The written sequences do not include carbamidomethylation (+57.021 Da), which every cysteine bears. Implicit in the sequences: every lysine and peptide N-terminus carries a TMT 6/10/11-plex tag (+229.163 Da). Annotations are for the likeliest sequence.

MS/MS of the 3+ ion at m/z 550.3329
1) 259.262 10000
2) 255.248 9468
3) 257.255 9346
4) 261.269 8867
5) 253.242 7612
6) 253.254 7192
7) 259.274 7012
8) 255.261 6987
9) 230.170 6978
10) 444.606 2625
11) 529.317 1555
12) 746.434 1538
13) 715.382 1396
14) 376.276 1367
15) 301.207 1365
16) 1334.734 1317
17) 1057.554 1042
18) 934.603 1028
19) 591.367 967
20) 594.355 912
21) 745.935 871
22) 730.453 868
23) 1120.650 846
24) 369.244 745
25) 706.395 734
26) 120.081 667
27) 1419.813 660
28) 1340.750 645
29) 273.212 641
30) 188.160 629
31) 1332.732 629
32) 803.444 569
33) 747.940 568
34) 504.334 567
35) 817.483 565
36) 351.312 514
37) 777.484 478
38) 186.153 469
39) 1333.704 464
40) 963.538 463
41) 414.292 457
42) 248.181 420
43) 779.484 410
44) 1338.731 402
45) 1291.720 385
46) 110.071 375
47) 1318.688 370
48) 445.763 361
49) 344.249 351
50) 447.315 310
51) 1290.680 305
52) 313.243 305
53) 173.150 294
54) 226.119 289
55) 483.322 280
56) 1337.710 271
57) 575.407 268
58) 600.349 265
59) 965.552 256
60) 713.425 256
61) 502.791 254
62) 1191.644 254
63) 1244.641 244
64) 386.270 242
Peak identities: y1 376.276 | y4 934.603 | b1 301.207 | b2 414.292 | b3 529.317 | b4 600.349 | b5 715.382 | a1 273.212 | tag ion 230.170
First choice: ALDADSNKK
ID confidence: highly likely
Runners-up: n/a
Formula: C63[13C]12H128N15[15N]3O22; Theoretical neutral mass: 1647.9764 Da; Intensity explained: 14%; Backbone bonds with an ion: 6 of 8; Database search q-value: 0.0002; Protein match: Glutamate carboxypeptidase 2 (MGAL_10B071643, A0A8B6F005); Protein's organism: Mytilus galloprovincialis
Likely interfering peptide: RPQFSPDSGAK (3+), giving y2 447.315 | b2 483.322 | y3 504.334 | y4 591.367 | y5 706.395 | y6 803.444 | b7 1057.554

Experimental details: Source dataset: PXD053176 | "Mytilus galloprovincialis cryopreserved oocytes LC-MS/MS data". Sample: Mytilus galloprovincialis. Recorded for this sample: material: oocytes; multiplexed conditions: seawater control, DMSO 1.5 M, ethylene glycol 1.5 M, each cryoprotectant with flash freezing or monitored slow freezing; fraction: 5. For digestion, trypsin was used. Run on LTQ Orbitrap Elite.